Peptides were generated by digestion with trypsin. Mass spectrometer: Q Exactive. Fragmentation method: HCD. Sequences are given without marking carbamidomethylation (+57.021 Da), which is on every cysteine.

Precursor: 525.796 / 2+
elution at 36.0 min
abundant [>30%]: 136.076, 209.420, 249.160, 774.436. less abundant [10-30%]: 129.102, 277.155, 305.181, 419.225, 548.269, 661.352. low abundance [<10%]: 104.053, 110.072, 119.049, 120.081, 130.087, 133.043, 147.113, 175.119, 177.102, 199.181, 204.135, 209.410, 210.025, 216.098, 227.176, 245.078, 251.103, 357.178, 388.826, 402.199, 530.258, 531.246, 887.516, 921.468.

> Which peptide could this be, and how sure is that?
YILLENTGK [99%]

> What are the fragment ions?
129.102 -> y1-H2O, 130.087 -> y1-NH3, 136.076 -> imm. Y, 147.113 -> y1, 199.181 -> int(IL-CO), 204.135 -> y2, 216.098 -> int(NT), 227.176 -> int(IL), 249.160 -> a2, 277.155 -> b2, 305.181 -> y3, 357.178 -> int(LEN), 402.199 -> y4-NH3, 419.225 -> y4, 530.258 -> y5-H2O, 531.246 -> y5-NH3, 548.269 -> y5, 661.352 -> y6, 774.436 -> y7, 887.516 -> y8

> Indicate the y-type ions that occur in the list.
y1, y2, y3, y4, y5, y6, y7 and y8.